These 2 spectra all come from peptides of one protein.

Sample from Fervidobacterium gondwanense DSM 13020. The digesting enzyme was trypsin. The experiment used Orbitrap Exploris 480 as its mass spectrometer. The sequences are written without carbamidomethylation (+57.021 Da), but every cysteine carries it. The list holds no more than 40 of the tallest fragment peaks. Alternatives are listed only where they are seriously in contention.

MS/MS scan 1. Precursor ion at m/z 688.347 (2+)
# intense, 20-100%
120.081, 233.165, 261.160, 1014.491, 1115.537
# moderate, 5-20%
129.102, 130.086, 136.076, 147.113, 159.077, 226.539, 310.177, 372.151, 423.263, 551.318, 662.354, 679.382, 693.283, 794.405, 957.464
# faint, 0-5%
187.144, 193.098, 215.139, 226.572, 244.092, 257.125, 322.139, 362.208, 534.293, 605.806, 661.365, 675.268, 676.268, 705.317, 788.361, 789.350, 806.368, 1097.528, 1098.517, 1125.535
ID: FLTGYDQQLYK
Probability correct: 0.99
Alternative assignments: none found
Peaks accounted for:
- y1, 147.113
- y2, 310.177
- y3, 423.263
- y4, 551.318
- y5, 679.382
- y6, 794.405
- y7, 957.464
- y8, 1014.491
- y9, 1115.537
- b2, 261.160
- b3, 362.208
- y1-H2O, 129.102
- y1-NH3, 130.086
- y4-NH3, 534.293
- y5-NH3, 662.354
- y9-H2O, 1097.528
- y9-NH3, 1098.517
- y10-H2O++, 605.806
- a2, 233.165
- internal TG, 159.077
- internal LT-CO, 187.144
- internal LT, 215.139
- internal DQ, 244.092
- internal QQ, 257.125
- internal TGY, 322.139
- internal DQQ, 372.151
- F immonium, 120.081
- Y immonium, 136.076

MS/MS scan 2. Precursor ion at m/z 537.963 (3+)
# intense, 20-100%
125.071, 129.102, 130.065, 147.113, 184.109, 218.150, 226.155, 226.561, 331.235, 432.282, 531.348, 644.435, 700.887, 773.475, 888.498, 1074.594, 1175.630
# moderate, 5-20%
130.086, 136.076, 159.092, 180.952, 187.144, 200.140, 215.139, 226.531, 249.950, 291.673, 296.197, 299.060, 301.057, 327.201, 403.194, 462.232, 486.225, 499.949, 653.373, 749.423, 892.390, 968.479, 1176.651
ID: NPPKTWDELVTIAK
Probability correct: 0.99
Alternative assignments: none found
Peaks accounted for:
- y1, 147.113
- y2, 218.150
- y3, 331.235
- y4, 432.282
- y5, 531.348
- y6, 644.435
- y7, 773.475
- y8, 888.498
- y9, 1074.594
- y10, 1175.630
- y12++, 700.887
- y13++, 749.423
- y13+++, 499.949
- y1-H2O, 129.102
- y1-NH3, 130.086
- y2-H2O, 200.140
- a2, 184.109
- internal TI-CO, 187.144
- internal TI, 215.139
- internal PK, 226.155
- internal PKT, 327.201
- W immonium, 159.092

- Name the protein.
  Carbohydrate ABC transporter substrate-binding protein, CUT1 family (SAMN02745226_00049, A0A1M7RR52).

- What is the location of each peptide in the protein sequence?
  NPPKTWDELVTIAK (152-165), FLTGYDQQLYK (321-331).

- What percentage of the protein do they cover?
  Coverage: 25 of 414 residues, 6%.